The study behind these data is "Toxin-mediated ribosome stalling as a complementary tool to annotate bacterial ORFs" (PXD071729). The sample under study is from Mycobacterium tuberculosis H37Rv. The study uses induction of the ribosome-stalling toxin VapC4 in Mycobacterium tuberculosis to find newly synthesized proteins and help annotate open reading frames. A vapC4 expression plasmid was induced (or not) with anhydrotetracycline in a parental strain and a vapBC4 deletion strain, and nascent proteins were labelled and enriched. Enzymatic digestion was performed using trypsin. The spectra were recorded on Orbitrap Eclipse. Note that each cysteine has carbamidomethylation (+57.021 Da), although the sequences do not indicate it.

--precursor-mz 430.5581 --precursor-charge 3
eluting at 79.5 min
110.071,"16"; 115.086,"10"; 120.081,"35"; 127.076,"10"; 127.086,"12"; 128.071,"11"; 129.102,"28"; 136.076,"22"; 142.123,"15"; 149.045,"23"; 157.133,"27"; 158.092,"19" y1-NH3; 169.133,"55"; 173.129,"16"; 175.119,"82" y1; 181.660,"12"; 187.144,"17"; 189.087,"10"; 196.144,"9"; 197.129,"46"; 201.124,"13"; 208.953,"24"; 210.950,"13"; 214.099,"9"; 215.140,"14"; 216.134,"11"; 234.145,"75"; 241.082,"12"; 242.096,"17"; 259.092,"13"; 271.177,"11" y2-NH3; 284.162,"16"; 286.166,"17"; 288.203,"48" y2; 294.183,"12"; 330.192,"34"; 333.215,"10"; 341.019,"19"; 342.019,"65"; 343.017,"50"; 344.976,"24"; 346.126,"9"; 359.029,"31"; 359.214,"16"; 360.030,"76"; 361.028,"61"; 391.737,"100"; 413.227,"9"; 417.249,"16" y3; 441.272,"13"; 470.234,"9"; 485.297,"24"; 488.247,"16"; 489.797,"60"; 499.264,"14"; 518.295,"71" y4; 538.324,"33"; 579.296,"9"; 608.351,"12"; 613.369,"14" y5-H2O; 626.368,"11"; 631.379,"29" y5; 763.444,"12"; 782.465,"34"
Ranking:
  ASEEEILTEIR, 99%
Modified residues: none | Formula: C54H92N14O22 | Calculated mass: 1288.6511 Da | Mass error: +1.1 ppm | Matched intensity: 17% | Bond coverage: 5 of 10 | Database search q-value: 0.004 | Species: Mycobacterium tuberculosis | Observed mass: 1288.652 Da | Residues the ladder does not order: A1-I6